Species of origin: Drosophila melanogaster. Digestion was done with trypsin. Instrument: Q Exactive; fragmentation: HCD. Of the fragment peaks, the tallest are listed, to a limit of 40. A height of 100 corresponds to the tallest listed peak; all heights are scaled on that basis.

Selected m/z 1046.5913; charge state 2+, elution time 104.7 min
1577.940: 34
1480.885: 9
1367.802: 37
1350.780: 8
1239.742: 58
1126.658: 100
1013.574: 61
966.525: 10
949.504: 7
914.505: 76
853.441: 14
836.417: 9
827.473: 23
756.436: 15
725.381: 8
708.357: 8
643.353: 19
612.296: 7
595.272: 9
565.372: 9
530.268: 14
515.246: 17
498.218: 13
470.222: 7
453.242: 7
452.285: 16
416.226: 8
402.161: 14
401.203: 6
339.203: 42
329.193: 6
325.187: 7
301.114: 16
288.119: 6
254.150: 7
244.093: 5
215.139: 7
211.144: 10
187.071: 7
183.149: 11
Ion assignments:
329.193 y3
416.226 y4
530.268 y5
643.353 y6
756.436 y7
827.473 y8
914.505 y9
1013.574 y10
1126.658 y11
1239.742 y12
1367.802 y13
1480.885 y14
1577.940 y15
215.139 b2
401.203 b4
515.246 b5
612.296 b6
725.381 b7
853.441 b8
966.525 b9
1350.780 y13-NH3
254.150 b3-H2O
498.218 b5-NH3
595.272 b6-NH3
708.357 b7-NH3
836.417 b8-NH3
949.504 b9-NH3
183.149 int(PL-CO)
187.071 int(GE)
211.144 int(PL)
244.093 int(EN)
288.119 int(TGE)
301.114 int(GEN)
325.187 int(NPL)
339.203 int(PLQ)
402.161 int(TGEN)
452.285 int(PLQI)
453.242 int(NPLQ)
565.372 int(PLQIL)
Rank 1: LTGENPLQILVSAIINSGPR
Estimated probability: 0.99
Other contenders: none
PTMs: none
Chemical formula: C92H158N26O29
Calculated monoisotopic mass: 2091.1688 Da
Mass error: -0.4 ppm
Bonds covered: 15 of 19
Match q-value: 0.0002
Organism: Drosophila melanogaster
Measured neutral mass: 2091.168 Da
Order not fixed by the main ion series: L1-T2, G3-E4, G18-R20